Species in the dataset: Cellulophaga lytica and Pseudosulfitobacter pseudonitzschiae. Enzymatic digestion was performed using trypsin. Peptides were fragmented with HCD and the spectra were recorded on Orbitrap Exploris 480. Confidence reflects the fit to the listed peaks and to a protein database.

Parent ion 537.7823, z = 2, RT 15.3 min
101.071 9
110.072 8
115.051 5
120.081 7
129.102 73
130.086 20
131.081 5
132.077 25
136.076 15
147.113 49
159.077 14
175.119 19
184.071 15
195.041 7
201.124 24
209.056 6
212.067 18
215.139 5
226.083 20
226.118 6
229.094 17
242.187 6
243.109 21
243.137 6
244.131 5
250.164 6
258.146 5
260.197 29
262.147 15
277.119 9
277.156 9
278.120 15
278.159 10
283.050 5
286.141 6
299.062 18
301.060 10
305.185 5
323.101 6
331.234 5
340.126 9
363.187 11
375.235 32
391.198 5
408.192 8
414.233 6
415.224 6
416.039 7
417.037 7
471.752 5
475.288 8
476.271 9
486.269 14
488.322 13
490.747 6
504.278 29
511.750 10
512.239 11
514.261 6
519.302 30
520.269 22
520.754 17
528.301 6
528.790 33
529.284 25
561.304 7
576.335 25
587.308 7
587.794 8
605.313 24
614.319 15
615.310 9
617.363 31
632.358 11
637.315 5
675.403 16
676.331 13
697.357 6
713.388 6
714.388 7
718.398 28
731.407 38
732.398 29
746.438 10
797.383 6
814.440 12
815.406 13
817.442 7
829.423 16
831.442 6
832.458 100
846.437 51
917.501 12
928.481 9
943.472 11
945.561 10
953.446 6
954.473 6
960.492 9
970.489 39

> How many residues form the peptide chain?
A total of 9 residues.

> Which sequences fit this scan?
  NQTNIESIR (99%)

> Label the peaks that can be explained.
832.458 [y7]; 731.407 [y6]; 375.235 [y3]; 617.363 [y5]; 504.278 [y4]; 243.109 [b2]; 226.083 [b2-NH3]; 175.119 [y1]; 486.269 [y4-H2O]; 814.440 [y7-H2O]; 101.071 [immonium Q]; 713.388 [y6-H2O]; 244.131 [y4-NH3 2+]; 471.752 [y8-H2O 2+]

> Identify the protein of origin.
Peptidase M14 carboxypeptidase A (Celly_0132, F0RG07, Cellulophaga lytica), residues 97 to 105.

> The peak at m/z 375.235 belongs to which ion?
That's y3 at m/z 375.235, in other words the last 3 residues (SIR), charge 1+.